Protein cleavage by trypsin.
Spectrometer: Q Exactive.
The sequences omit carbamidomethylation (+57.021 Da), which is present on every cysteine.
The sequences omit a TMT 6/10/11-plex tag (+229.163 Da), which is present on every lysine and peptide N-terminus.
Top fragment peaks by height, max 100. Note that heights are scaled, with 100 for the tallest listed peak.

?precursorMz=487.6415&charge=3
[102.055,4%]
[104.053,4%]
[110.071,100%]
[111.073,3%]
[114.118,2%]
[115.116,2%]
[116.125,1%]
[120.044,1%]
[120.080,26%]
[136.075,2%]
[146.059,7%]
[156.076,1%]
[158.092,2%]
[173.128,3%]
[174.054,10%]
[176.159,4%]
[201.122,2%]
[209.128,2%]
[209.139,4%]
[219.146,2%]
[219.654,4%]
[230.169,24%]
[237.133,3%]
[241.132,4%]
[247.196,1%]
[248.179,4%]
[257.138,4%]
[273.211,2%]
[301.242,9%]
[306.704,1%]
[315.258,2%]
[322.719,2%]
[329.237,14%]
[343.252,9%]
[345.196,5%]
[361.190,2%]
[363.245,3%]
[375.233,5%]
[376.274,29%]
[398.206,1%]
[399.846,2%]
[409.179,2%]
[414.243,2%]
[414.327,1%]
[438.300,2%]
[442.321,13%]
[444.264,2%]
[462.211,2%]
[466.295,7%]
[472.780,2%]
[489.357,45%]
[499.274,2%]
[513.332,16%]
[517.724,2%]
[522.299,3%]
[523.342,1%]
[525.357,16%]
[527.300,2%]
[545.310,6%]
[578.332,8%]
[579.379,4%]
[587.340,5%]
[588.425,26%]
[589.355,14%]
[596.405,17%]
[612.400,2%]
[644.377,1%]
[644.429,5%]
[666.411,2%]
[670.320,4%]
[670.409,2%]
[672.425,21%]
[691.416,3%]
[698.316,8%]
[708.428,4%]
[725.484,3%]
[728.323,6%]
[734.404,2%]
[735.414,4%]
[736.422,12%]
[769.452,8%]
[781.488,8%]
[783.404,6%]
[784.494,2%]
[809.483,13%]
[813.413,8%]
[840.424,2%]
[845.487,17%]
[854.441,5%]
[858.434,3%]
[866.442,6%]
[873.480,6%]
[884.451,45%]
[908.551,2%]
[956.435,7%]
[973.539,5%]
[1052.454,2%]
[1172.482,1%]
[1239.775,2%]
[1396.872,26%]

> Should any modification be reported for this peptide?
Yes. Mods: oxidation on M3.

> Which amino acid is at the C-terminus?
That is lysine (K).

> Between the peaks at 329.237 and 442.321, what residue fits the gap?
The step is 113.084; leucine or isoleucine (L/I) has residue mass 113.084 and matches it.

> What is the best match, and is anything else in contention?
#1 VLM(+15.99)FHVLK: 0.99

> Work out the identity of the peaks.
m/z 376.274: y(1)
m/z 489.357: y(2)
m/z 588.425: y(3)
m/z 725.484: y(4)
m/z 363.245: y(4)(2+)
m/z 329.237: b(1)
m/z 442.321: b(2)
m/z 589.355: b(3)
m/z 736.422: b(4)
m/z 873.480: b(5)
m/z 525.357: b(3)-CH4SO
m/z 672.425: b(4)-CH4SO
m/z 809.483: b(5)-CH4SO
m/z 908.551: b(6)-CH4SO
m/z 301.242: a(1)
m/z 414.327: a(2)
m/z 708.428: a(4)
m/z 845.487: a(5)
m/z 104.053: imm(M)
m/z 110.071: imm(H)
m/z 120.080: imm(F)
m/z 230.169: intact tag
m/z 111.073: imm(H) M+1